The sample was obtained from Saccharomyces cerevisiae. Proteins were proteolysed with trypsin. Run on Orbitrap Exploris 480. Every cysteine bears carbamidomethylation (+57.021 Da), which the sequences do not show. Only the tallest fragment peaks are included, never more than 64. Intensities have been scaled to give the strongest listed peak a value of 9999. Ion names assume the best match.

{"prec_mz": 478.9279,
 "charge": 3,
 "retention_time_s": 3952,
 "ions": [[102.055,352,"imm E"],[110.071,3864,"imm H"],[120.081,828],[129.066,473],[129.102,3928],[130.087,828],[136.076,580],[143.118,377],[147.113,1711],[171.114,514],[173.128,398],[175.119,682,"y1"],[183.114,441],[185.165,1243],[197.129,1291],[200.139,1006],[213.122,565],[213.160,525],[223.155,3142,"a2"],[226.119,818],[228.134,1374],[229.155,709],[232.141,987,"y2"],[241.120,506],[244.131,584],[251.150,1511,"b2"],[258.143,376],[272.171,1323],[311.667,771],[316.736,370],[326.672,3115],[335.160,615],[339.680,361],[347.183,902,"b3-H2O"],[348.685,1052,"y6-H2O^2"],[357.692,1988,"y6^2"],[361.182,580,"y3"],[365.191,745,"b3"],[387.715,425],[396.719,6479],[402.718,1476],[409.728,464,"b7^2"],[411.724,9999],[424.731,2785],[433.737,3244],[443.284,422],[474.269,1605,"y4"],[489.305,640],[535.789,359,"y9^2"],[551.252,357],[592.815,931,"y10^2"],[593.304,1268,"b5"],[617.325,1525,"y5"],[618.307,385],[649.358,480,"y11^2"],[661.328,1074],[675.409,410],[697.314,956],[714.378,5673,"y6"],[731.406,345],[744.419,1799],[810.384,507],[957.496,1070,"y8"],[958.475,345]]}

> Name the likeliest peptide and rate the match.
1. HINIDKPE(me)LEGR (90%)

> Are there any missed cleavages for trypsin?
Zero.

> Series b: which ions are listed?
b2, b3, b5 and b7.

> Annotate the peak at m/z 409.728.
The ion b7^2 gives the peak at m/z 409.728; it corresponds to the first 7 residues (HINIDKP), charge 2+.

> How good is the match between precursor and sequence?
Calculated m/z: 478.9282; error: -0.6 ppm.